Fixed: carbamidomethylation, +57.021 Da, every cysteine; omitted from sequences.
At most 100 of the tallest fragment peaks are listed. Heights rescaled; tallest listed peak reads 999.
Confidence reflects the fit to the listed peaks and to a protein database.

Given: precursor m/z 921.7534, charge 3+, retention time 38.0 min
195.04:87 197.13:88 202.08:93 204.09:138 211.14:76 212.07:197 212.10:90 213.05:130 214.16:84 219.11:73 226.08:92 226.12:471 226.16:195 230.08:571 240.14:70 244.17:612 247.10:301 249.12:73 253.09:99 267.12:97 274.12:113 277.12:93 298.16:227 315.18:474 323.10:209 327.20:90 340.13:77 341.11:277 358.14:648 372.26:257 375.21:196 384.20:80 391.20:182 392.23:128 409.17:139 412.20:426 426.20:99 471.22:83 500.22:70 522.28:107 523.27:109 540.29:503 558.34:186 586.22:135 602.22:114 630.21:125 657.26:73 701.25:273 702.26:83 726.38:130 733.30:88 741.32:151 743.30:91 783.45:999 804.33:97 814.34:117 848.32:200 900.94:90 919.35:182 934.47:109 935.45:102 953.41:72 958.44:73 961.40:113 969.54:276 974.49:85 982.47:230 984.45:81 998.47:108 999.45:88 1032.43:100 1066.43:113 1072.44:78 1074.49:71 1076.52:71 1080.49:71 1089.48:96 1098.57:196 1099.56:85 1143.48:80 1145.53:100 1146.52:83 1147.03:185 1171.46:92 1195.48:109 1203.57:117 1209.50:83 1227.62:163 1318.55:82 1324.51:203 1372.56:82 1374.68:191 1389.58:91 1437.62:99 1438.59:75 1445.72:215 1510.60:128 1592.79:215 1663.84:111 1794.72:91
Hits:
- DNQIDFDDHAFAFEEWPQWKPK (secure, 99%)
Chemical formula: C129H171N31O38
Precursor error: -0.6 ppm
Share of listed intensity explained: 55%
Bonds covered: 15 of 21
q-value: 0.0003
From protein: Glutathione S-transferase (M513_02936, A0A085MG12)
Protein's organism: Trichuris suis
Stretches of unproven order: D1-N2, D5-D8, P17-Q18, P21-K22
Assignments: 244.17: y2 | 372.26: y3 | 558.34: y4 | 783.45: y6 | 392.23: y6^2 | 969.54: y7 | 1098.57: y8 | 1227.62: y9 | 1374.68: y10 | 1445.72: y11 | 1592.79: y12 | 1663.84: y13 | 900.94: y14^2 | 1147.03: y18^2 | 1203.57: y19^2 | 230.08: b2 | 358.14: b3 | 471.22: b4 | 1171.46: b10 | 1318.55: b11 | 1389.58: b12 | 1794.72: b15 | 226.16: y2-H2O | 212.07: b2-H2O | 213.05: b2-NH3 | 340.13: b3-H2O | 341.11: b3-NH3 | 1372.56: b12-NH3 | 202.08: a2 | 1143.48: a10 | 219.11: int(AF) | 226.12: int(PQ) | 249.12: int(FE-CO) | 253.09: int(DH) | 277.12: int(FE) | 315.18: int(WK) | 412.20: int(WPQ) | 540.29: int(PQWK)

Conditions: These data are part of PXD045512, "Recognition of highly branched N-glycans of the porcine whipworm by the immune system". The sample was sourced from Trichuris suis. Digest: trypsin. The peptides were measured on Q Exactive.